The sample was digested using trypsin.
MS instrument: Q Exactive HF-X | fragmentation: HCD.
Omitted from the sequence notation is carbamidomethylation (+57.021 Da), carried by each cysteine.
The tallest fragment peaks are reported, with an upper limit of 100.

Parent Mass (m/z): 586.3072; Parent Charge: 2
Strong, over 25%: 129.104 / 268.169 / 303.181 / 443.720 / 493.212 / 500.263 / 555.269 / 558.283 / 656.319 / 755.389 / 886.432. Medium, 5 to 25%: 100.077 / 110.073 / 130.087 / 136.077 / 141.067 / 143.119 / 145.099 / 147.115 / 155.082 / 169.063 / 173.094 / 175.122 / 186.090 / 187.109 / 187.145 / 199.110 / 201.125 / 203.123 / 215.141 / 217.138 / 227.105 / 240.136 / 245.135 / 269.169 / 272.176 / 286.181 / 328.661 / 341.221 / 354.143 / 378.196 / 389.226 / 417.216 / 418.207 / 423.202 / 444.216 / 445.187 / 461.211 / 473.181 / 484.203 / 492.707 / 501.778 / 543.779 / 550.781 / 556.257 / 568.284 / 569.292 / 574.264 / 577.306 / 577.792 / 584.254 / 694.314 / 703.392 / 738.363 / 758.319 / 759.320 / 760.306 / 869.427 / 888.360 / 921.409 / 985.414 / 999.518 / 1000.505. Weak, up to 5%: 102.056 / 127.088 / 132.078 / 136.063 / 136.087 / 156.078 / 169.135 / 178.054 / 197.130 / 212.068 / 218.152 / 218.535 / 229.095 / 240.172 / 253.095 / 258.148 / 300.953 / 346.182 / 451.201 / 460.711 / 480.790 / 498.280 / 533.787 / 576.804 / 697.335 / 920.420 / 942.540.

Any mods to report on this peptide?
No modification to report.

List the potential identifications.
1) ATIMVTHDQR - 99%

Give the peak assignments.
110.073 → immonium H
145.099 → a2
155.082 → b2-H2O
173.094 → b2
175.122 → y1
187.145 → TI-CO internal
197.130 → TI-H2O internal
201.125 → VT internal
215.141 → TI internal
217.138 → IM-CO internal
245.135 → IM internal
253.095 → HD internal
268.169 → b3-H2O
286.181 → b3
303.181 → y2
328.661 → y5^2
346.182 → TIM internal
354.143 → THD internal
378.196 → y6^2
389.226 → a4
417.216 → b4
418.207 → y3
443.720 → y7^2
498.280 → b5-H2O
500.263 → y8^2
550.781 → y9^2
555.269 → y4
577.306 → parent-H2O^2
577.792 → parent-NH3^2
656.319 → y5
738.363 → y6-NH3
755.389 → y6
869.427 → b8
886.432 → y7
999.518 → y8

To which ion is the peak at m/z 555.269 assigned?
The m/z 555.269 peak is y4, meaning the last 4 residues (HDQR), charge 1+.